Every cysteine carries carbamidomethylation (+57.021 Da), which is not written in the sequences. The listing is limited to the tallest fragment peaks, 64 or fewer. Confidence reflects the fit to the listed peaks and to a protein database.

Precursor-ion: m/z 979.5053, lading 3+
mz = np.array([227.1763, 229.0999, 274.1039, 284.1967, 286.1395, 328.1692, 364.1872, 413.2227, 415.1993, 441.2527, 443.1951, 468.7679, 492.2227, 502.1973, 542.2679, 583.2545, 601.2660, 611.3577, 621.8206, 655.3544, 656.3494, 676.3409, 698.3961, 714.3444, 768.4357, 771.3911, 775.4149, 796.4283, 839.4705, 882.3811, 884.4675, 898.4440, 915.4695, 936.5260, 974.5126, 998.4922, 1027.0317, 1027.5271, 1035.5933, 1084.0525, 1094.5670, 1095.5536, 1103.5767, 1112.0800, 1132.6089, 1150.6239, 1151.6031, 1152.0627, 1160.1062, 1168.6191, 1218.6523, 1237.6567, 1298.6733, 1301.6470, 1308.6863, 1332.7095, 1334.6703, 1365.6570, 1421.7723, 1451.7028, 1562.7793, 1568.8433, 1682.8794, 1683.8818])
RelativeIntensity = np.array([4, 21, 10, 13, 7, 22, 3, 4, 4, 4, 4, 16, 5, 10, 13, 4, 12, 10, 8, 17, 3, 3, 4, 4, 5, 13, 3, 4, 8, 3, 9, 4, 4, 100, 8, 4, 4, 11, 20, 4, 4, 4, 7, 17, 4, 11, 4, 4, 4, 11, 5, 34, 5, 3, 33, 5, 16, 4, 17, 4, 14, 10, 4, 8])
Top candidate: DASPMVLGLGQGQNFLASDVPALLEHTR
Confidence in the match: 0.99
Modified residues: none; Chemical formula: C128H206N36O41S; Calculated mass: 2935.4862 Da; Share of listed intensity explained: 71%; Backbone bonds with an ion: 18 of 27; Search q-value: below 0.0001; Source protein: Glutamine--fructose-6-phosphate aminotransferase [isomerizing] (glmS, A0AAE6FX39); Protein's organism: Myxococcus xanthus; Residues whose order the peaks leave open: D1-S3, P4-M5, G8-L9, G10-Q13, H26-R28
Fragment ions: [(227.1763, "LL internal"), (229.0999, "PM internal"), (274.1039, "b3"), (284.1967, "LGL internal"), (328.1692, "PMV internal"), (413.2227, "y3"), (415.1993, "SPMV internal"), (441.2527, "PMVL internal"), (468.7679, "y8++"), (502.1973, "b5"), (542.2679, "y4"), (583.2545, "b6-H2O"), (601.2660, "b6"), (611.3577, "PMVLGL internal"), (655.3544, "y5"), (714.3444, "b7"), (768.4357, "y6"), (839.4705, "y7"), (936.5260, "y8"), (1027.0317, "y19++"), (1035.5933, "y9"), (1103.5767, "y21-NH3++"), (1112.0800, "y21++"), (1132.6089, "y10-H2O"), (1150.6239, "y10"), (1160.1062, "y22-NH3++"), (1168.6191, "y22++"), (1237.6567, "y11"), (1308.6863, "y12"), (1421.7723, "y13"), (1568.8433, "y14"), (1682.8794, "y15")]

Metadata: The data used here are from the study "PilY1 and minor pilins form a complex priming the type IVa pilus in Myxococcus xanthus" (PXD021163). The sample was taken from Myxococcus xanthus DK 1622. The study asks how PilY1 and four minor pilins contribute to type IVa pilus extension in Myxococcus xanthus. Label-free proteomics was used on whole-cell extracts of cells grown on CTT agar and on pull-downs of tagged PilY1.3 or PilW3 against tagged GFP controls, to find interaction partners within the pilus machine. Sample conditions: strain: DK1622 derivative. Digested with trypsin. These spectra were measured on Q Exactive.